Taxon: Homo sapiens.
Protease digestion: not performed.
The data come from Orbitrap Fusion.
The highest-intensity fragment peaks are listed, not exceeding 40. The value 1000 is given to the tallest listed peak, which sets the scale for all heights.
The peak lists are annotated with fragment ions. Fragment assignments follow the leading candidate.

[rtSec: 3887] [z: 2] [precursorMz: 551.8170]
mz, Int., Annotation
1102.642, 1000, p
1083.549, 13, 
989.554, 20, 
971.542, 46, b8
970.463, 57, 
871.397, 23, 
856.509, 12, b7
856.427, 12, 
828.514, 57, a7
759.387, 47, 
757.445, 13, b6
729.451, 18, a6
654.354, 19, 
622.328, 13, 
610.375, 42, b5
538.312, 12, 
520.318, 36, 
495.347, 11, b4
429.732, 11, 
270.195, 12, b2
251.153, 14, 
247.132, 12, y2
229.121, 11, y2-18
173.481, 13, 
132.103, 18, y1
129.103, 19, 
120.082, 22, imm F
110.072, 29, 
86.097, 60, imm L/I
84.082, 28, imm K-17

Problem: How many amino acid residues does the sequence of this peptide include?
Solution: Length: 9 residues.

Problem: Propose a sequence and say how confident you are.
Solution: RLPKDFVDL
Certainty: 99%

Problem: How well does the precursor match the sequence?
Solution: Since the calculated m/z is 551.8164, the error works out to +1.1 ppm.

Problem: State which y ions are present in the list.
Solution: y1 and y2.